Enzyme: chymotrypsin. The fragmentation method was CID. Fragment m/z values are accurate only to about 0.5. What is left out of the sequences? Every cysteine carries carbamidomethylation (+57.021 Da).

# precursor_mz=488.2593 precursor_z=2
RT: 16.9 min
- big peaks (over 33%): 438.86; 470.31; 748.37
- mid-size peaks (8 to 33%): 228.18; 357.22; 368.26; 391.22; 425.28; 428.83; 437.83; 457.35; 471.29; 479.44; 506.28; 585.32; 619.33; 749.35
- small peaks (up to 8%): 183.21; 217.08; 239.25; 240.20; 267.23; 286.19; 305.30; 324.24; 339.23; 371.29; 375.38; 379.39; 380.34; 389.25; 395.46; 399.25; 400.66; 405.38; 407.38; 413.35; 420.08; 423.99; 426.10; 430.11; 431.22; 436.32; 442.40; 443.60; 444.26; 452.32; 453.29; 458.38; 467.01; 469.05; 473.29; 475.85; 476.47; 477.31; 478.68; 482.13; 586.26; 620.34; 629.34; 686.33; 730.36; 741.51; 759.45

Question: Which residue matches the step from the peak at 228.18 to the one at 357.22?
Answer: Peak-to-peak difference 129.04; matches glutamate (E), residue mass 129.04.

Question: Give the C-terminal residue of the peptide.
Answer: T, that is, threonine.

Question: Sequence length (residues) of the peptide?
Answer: Residue count: 8.

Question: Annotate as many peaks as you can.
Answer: y3 +RDT 391.22 | y4 +D 506.28 | y5 +L 619.33 | y6 +E 748.37 | y7^2 +K 438.86 | b2 +VK 228.18 | b3 +E 357.22 | b4 +L 470.31 | b5 +D 585.32 | b7^2 +RD 428.83 | y6-H2O 730.36 | b4-H2O 452.32 | prec-H2O^2 479.44 | b4 13C 471.29 | b5 13C 586.26 | y5 13C 620.34 | y6 13C 749.35

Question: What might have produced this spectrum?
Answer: VKELDRDT (99%)

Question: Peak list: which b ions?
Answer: b2, b3, b4, b5 and b7.

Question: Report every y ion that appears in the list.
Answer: y3, y4, y5, y6 and y7.

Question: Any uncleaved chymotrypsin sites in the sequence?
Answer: Missed cleavages: 1; C-terminal to L4.

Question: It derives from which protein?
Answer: Alpha-1-antitrypsin (SERPINA1, P01009), residues 197 to 204.